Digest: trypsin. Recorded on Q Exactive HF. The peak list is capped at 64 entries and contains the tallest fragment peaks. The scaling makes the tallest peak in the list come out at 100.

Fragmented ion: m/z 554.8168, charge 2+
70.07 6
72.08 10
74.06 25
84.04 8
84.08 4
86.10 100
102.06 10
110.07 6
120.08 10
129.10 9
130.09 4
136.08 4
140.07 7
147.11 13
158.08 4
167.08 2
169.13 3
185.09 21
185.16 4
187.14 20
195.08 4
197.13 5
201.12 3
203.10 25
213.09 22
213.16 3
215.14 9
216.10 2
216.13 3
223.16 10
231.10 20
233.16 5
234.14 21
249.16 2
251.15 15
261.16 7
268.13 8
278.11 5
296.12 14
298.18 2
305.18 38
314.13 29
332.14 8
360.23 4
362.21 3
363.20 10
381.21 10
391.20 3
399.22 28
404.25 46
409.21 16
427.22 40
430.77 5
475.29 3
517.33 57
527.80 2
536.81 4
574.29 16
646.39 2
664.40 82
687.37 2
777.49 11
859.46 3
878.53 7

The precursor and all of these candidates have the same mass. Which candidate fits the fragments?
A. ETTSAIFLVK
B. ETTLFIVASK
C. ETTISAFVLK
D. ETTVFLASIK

B. Count of matched b and y ions: 5 for A, 10 for B, 6 for C and 5 for D.

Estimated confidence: 99%
Matched peaks: 72.08 -> Imm-V; 74.06 -> Imm-T; 84.04 -> Imm-E-18; 84.08 -> Imm-K-17; 86.10 -> Imm-L/I; 102.06 -> a1; 120.08 -> Imm-F; 129.10 -> y1-18; 130.09 -> y1-17; 147.11 -> y1; 185.16 -> internal IV-28; 187.14 -> internal TL-28; 197.13 -> internal TL-18; 203.10 -> a2; 213.09 -> b2-18; 213.16 -> internal IV; 215.14 -> internal TL; 216.13 -> y2-18; 231.10 -> b2; 233.16 -> internal LF-28; 234.14 -> y2; 261.16 -> internal LF; 305.18 -> y3; 314.13 -> b3-18; 332.14 -> b3; 360.23 -> internal FIV; 362.21 -> internal TLF; 404.25 -> y4; 427.22 -> b4-18; 430.77 -> y8-18^2; 475.29 -> internal TLFI; 517.33 -> y5; 574.29 -> b5-18; 646.39 -> y6-18; 664.40 -> y6; 687.37 -> b6-18; 777.49 -> y7; 878.53 -> y8